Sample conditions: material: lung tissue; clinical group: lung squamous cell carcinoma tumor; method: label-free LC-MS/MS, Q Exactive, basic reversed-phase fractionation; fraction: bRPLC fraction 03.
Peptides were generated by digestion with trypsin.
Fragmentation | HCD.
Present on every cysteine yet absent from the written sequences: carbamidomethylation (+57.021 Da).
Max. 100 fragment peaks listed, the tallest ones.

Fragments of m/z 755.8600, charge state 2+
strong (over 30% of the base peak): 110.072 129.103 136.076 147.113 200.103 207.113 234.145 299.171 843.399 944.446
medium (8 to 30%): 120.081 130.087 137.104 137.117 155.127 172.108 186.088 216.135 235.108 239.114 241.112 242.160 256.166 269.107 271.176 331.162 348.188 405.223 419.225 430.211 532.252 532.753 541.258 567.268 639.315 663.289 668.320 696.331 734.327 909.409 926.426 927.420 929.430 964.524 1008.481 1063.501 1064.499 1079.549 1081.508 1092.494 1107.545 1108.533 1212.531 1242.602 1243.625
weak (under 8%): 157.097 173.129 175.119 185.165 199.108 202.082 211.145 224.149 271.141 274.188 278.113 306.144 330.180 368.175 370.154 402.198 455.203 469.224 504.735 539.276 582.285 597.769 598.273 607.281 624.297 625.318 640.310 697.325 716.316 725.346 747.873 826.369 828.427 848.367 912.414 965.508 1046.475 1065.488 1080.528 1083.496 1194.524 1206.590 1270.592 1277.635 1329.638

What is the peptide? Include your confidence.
{"[Carbamyl]-GVVMHTFGGYANSK": "99%"}

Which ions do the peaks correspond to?
110.072 -> imm. H; 120.081 -> imm. F; 129.103 -> y1-H2O; 130.087 -> y1-NH3; 136.076 -> imm. Y; 147.113 -> y1; 172.108 -> a2; 186.088 -> int AN; 200.103 -> b2; 202.082 -> int NS; 207.113 -> int YA-CO; 216.135 -> y2-H2O; 234.145 -> y2; 235.108 -> int YA; 239.114 -> int HT; 241.112 -> int MH-CO; 269.107 -> int MH; 271.176 -> a3; 278.113 -> int GGY; 299.171 -> b3; 306.144 -> int TFG; 330.180 -> y3-H2O; 331.162 -> y3-NH3; 348.188 -> y3; 368.175 -> int VMH; 370.154 -> int MHT; 402.198 -> y4-NH3; 419.225 -> y4; 430.211 -> b4; 469.224 -> int VMHT; 532.252 -> y10-H2O++; 532.753 -> y10-H2O++ 13C; 539.276 -> a5; 541.258 -> y10++; 567.268 -> b5; 582.285 -> y5; 597.769 -> y11-H2O++; 639.315 -> y6; 668.320 -> b6; 696.331 -> y7; 697.325 -> y13-NH3++; 826.369 -> y8-NH3; 843.399 -> y8; 927.420 -> y9-NH3; 929.430 -> b9; 944.446 -> y9; 1063.501 -> y10-H2O; 1064.499 -> a10; 1081.508 -> y10; 1092.494 -> b10

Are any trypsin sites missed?
No.